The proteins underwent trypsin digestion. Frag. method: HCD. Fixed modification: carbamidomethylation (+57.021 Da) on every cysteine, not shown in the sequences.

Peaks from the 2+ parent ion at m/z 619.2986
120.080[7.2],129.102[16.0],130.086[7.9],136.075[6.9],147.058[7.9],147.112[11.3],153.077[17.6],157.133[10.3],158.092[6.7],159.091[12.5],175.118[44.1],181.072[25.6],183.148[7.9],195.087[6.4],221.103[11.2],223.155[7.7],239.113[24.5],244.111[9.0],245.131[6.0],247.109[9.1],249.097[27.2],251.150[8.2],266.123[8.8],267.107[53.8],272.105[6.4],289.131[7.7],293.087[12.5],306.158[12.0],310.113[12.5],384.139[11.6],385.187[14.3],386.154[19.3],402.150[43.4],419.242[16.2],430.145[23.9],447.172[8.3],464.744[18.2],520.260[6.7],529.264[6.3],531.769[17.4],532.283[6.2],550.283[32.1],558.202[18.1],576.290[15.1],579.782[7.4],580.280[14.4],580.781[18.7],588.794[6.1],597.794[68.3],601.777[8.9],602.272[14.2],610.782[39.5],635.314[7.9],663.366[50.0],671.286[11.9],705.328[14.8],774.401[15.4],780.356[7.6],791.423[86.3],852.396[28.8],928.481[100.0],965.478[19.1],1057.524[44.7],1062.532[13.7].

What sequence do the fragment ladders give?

Precursor m/z 619.2986 at 2+ works out to 1236.583 Da neutral mass.

y series, C-terminal end first, starting from the mass of water plus a proton (19.018):
y1 175.118: +156.100 = R
y2 306.158: +131.040 = M
y3 419.242: +113.084 = L/I
y4 550.283: +131.041 = M
y5 663.366: +113.083 = L/I
y6 791.423: +128.057 = Q
y7 928.481: +137.058 = H
y8 1057.524: +129.043 = E
Delta mass, final y ion to intact peptide (MH+): 180.07 = H with the terminal +43.01

b ladder from the N-terminus, baseline proton = 1.007:
b1 181.072: +180.065 = H with the terminal +43.01
b2 310.113: +129.041 = E
b3 447.172: +137.059 = H

Match = [Carbamyl]-HEHQLMLMR, mass (calc.) = 1236.586 Da. These steps cannot tell L from I.

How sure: 0.99
Interpreted peaks: 175.118 y1 +R; 306.158 y2 +M; 419.242 y3 +L; 550.283 y4 +M; 663.366 y5 +L; 791.423 y6 +Q; 928.481 y7 +H; 464.744 y7++; 1057.524 y8 +E; 529.264 y8++; 181.072 b1 +[Carbamyl]-H; 310.113 b2 +E; 447.172 b3 +H; 158.092 y1-NH3; 289.131 y2-NH3; 774.401 y6-NH3; 520.260 y8-H2O++; 558.202 b4-NH3; 671.286 b5-NH3; 153.077 a1; 610.782 precursor-NH3++; 239.113 internal-EH-CO; 245.131 internal-LM; 249.097 internal-EH-H2O; 266.123 internal-HQ; 267.107 internal-EH